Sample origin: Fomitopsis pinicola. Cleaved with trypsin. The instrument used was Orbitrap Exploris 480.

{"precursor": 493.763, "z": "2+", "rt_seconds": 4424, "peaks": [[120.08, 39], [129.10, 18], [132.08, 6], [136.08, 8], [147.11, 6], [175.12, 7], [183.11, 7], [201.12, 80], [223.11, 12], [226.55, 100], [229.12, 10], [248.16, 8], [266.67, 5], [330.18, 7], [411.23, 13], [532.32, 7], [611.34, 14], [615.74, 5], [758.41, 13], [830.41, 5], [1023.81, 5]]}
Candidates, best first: {"DLFSIYTK": "99%"}
Formula: C47H71N9O14 | Calculated mass: 985.5120 Da | Explained intensity: 56% | Bonds covered: 5 of 7 | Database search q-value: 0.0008 | Protein match: Protein YIP (FOMPIDRAFT_124673, S8FTC1) | Position in protein: 114-121 | Precursor neutral mass: 985.511 Da
Assigned peaks:
- 147.11: y1
- 248.16: y2
- 411.23: y3
- 611.34: y5
- 758.41: y6
- 229.12: b2
- 129.10: y1-18
- 201.12: a2
- 120.08: F immonium
- 136.08: Y immonium